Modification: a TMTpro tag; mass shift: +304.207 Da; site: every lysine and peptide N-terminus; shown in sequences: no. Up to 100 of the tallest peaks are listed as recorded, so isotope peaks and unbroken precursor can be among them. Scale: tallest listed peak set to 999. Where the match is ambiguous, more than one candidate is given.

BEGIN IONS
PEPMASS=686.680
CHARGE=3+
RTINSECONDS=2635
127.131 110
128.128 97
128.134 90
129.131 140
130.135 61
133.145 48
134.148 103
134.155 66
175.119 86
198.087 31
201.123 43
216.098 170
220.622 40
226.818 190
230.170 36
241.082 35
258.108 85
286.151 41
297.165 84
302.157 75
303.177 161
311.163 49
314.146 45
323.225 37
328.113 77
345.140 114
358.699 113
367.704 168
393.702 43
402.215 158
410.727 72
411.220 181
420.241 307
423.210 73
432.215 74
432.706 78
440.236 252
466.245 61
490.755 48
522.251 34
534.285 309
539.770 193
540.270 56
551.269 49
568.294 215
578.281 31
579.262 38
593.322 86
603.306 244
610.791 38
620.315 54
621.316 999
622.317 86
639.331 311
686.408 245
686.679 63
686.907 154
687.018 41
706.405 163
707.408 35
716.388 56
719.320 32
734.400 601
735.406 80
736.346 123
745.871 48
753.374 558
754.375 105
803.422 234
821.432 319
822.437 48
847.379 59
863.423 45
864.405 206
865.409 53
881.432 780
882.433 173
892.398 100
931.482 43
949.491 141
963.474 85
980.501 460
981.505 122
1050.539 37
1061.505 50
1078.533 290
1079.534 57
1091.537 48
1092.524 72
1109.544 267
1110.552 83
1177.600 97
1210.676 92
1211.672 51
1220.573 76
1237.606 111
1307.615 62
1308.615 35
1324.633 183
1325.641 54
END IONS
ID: N(deam)NSLSQEVQNAQHQR (0.98)
Modifications: deamidation on N1 | Elemental formula: C77[13C]7H137N27[15N]2O31 | Calculated mass: 2057.0211 Da | Bond coverage: 14 of 14 | Residues whose order the peaks leave open: none
Peak assignments:
mz,ion
175.119,y1
303.177,y2
440.236,y3
220.622,y3^2+
568.294,y4
639.331,y5
753.374,y6
881.432,y7
980.501,y8
490.755,y8^2+
1109.544,y9
1237.606,y10
1324.633,y11
420.241,b1
534.285,b2
621.316,b3
734.400,b4
821.432,b5
949.491,b6
1078.533,b7
1177.600,b8
286.151,y2-NH3
423.210,y3-NH3
551.269,y4-NH3
736.346,y6-NH3
864.405,y7-NH3
432.706,y7-NH3^2+
963.474,y8-NH3
1091.537,y9-H2O
1092.524,y9-NH3
1220.573,y10-NH3
610.791,y10-NH3^2+
1307.615,y11-NH3
603.306,b3-H2O
716.388,b4-H2O
803.422,b5-H2O
931.482,b6-H2O
1061.505,b7-NH3
593.322,a3
706.405,a4
1050.539,a7
686.679,precursor^3+
198.087,internal-SQ-H2O
201.123,internal-SL
216.098,internal-SQ
258.108,internal-QE
314.146,internal-QNA
345.140,internal-SQE
127.131,reporter ion
128.128,reporter ion
128.134,reporter ion
129.131,reporter ion
130.135,reporter ion
133.145,reporter ion
134.148,reporter ion
134.155,reporter ion
622.317,b3 isotope
687.018,precursor^3+ isotope
707.408,a4 isotope
735.406,b4 isotope
754.375,y6 isotope
822.437,b5 isotope
865.409,y7-NH3 isotope
882.433,y7 isotope
981.505,y8 isotope
1079.534,b7 isotope
1110.552,y9 isotope
1308.615,y11-NH3 isotope
1325.641,y11 isotope

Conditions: The proteins had been digested by trypsin. Source instrument: Orbitrap Fusion Lumos.